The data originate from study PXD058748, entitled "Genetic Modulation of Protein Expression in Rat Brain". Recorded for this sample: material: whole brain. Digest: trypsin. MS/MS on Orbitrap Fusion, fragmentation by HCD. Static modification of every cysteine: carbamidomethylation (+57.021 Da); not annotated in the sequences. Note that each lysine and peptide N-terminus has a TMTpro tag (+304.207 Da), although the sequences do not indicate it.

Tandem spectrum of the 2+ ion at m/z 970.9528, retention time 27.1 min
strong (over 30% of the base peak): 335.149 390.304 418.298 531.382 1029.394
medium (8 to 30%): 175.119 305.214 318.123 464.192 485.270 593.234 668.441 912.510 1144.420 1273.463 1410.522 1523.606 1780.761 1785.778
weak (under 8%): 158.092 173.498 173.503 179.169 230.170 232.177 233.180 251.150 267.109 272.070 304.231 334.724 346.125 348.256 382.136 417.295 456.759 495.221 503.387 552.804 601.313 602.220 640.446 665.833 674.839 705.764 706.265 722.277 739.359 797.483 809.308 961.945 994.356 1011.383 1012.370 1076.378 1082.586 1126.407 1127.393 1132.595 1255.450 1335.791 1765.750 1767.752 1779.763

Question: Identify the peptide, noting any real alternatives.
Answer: IIHEDGYSEEECR
How sure: firm, 99%
Could also be: none in contention

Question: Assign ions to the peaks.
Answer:
- y1-NH3, 158.092
- y1, 175.119
- internal IH, 251.150
- internal HE, 267.109
- intact tag, 305.214
- y2-NH3, 318.123
- y2, 335.149
- internal SEE, 346.125
- internal HED, 382.136
- a1, 390.304
- b1, 418.298
- y3, 464.192
- b6²⁺, 485.270
- internal IHED, 495.221
- a2, 503.387
- b2, 531.382
- y4, 593.234
- b8-H2O²⁺, 601.313
- a3, 640.446
- b9-H2O²⁺, 665.833
- b3, 668.441
- b9²⁺, 674.839
- y11²⁺, 705.764
- y11²⁺ isotope, 706.265
- y5, 722.277
- b10²⁺, 739.359
- b4, 797.483
- y6, 809.308
- b5, 912.510
- p-H2O²⁺, 961.945
- y8-H2O, 1011.383
- y8-NH3, 1012.370
- y8, 1029.394
- y9-H2O, 1126.407
- y9-NH3, 1127.393
- b7, 1132.595
- y9, 1144.420
- y10-H2O, 1255.450
- y10, 1273.463
- y11, 1410.522
- y12, 1523.606

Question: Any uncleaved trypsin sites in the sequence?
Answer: No site was missed.

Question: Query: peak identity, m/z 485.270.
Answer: That's b6²⁺ at m/z 485.270, in other words the first 6 residues (IIHEDG), charge 2+.